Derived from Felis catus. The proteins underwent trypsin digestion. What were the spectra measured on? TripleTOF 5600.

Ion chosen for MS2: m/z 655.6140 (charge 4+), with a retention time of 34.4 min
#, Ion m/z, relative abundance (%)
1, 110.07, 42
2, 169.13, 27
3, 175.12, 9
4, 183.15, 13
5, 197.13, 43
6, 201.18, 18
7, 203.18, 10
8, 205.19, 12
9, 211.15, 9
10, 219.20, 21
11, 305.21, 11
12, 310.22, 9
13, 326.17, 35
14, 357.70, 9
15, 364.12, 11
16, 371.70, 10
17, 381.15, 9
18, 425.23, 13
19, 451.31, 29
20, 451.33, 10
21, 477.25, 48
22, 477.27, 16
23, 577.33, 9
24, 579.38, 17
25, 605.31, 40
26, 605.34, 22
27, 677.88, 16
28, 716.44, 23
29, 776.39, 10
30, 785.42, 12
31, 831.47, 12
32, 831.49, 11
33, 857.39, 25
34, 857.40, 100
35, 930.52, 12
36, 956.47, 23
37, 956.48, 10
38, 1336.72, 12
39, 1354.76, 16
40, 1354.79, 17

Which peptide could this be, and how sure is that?
1) [+304.2054]-GDQHDVPVIPLDVVDHQK[+304.2054] - very strong

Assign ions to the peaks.
110.07 imm(H)
169.13 internal VP-CO
197.13 internal VP
305.21 cleaved tag
326.17 internal PLD
371.70 b4^2
451.31 y1
477.25 b2
577.33 a3
579.38 y2
605.31 b3
677.88 y9^2
716.44 y3
831.47 y4
857.40 b5
930.52 y5
956.48 b6
1354.76 y9

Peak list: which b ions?
b2, b3, b4, b5 and b6.